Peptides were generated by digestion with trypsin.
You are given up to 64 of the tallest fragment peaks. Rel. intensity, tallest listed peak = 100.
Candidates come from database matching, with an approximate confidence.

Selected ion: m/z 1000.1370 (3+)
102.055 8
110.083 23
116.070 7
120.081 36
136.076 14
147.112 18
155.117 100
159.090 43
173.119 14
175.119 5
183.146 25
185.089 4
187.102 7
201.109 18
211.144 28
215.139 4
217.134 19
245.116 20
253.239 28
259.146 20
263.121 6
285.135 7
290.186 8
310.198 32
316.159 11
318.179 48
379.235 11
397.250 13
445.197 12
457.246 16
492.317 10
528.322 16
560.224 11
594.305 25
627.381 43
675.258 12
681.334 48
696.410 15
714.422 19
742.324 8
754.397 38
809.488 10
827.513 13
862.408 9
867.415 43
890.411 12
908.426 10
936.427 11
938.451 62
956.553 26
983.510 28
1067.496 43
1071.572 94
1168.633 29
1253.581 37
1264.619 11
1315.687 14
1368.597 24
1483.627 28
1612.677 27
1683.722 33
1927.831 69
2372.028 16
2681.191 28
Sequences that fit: {"[+26.0157]-KYPIVSIEDPFAEDDWEAWSHFYK": 0.90}
PTMs: an acetaldehyde adduct on the N-terminus; Calculated monoisotopic mass: 2997.3861 Da; Precursor error: +1.0 ppm; Share of listed intensity explained: 73%; Neutral mass: 2997.389 Da; Residues whose order the peaks leave open: P3-I4, F22-Y23
Peak identities: 102.055 immonium E | 120.081 immonium F | 136.076 immonium Y | 147.112 y1 | 155.117 b1 | 159.090 immonium W | 211.144 internal PI | 285.135 internal HF | 290.186 a2 | 318.179 b2 | 445.197 internal SIED | 457.246 y3 | 528.322 b4 | 594.305 y4 | 627.381 b5 | 681.334 y5 | 696.410 b6-H2O | 714.422 b6 | 742.324 y11++ | 809.488 b7-H2O | 827.513 b7 | 867.415 y6 | 938.451 y7 | 956.553 b8 | 1067.496 y8 | 1071.572 b9 | 1168.633 b10 | 1253.581 y9 | 1315.687 b11 | 1368.597 y10 | 1483.627 y11 | 1612.677 y12 | 1683.722 y13 | 1927.831 y15 | 2372.028 y19 | 2681.191 y22